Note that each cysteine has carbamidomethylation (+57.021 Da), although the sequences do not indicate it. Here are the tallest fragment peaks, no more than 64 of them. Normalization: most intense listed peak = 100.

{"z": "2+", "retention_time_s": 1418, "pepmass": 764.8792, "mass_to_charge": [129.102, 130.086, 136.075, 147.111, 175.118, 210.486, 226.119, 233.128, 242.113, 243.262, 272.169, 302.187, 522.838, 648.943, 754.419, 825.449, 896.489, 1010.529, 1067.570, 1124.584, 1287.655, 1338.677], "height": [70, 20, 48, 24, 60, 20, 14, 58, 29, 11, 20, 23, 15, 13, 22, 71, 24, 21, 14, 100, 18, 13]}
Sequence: SGPYGGNAASGGPIAPR
Confidence: 0.99
Mods: none | Molecular formula: C65H101N21O22 | Error: +0.6 ppm | Intensity explained: 60% | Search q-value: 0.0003 | Precursor neutral mass: 1527.744 Da | Order taken from the database: S1-P3, S10-A15
Fragment matches: 136.075 immonium Y; 175.118 y(1); 242.113 b(3); 272.169 y(2); 754.419 y(8); 825.449 y(9); 896.489 y(10); 1010.529 y(11); 1067.570 y(12); 1124.584 y(13); 1287.655 y(14)

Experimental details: Organism(s): Phaeodactylum tricornutum. Conditions of this sample: strain: Pt1 CCMP2561; material: cells; time: 7 days. Digestion protease: trypsin. The mass spectrometer used was Q Exactive HF, with HCD as the fragmentation method.